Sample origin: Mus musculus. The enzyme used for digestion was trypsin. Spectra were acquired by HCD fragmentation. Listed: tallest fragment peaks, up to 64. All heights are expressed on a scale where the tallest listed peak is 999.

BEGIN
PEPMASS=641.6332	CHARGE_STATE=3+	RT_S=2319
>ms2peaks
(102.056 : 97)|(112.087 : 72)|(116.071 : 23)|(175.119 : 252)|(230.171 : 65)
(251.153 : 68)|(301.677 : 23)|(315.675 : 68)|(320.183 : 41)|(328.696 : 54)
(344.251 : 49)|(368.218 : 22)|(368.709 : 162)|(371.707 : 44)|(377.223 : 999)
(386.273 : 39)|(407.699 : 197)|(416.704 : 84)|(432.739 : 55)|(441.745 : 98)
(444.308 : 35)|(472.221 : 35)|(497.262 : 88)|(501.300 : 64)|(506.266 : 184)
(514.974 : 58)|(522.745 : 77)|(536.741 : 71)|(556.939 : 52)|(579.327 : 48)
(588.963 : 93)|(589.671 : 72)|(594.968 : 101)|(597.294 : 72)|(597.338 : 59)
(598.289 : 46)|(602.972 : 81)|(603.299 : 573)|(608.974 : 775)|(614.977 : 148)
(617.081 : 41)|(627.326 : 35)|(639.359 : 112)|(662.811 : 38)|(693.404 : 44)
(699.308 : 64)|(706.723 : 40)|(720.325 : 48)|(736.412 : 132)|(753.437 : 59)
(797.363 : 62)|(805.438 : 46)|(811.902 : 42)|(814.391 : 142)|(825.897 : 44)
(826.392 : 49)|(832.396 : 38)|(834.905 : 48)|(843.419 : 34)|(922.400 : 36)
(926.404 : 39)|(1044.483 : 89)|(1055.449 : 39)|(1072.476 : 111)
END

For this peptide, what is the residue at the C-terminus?
It is arginine (R).

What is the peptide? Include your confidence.
(tmt)-RDES(ph)DEEPPRVER (0.99)

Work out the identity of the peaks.
102.056,immonium E
112.087,immonium R-NH3
175.119,y1+
230.171,whole tag
251.153,b2++
315.675,b3++
320.183,y5-NH3++
328.696,y5++
368.218,y6-H2O++
368.709,y6-NH3++
377.223,y6++
386.273,b1+
407.699,b5-H3PO4++
432.739,y7-H2O++
441.745,y7++
472.221,b6-H3PO4++
497.262,y8-H2O++
501.300,b2+
506.266,y8++
536.741,b7-H3PO4++
579.327,int PPRVE
598.289,y10-H3PO4++
608.974,prec-H3PO4+++
639.359,y5-NH3+
662.811,y11-H3PO4++
720.325,y12-H3PO4++
736.412,y6-NH3+
753.437,y6+
814.391,b5-H3PO4+
825.897,b12-H3PO4++
826.392,b12-H3PO4++ isotope
1072.476,b7-H3PO4+

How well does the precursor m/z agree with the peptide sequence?
Using the theoretical m/z of 641.6317, one obtains an error of +2.3 ppm.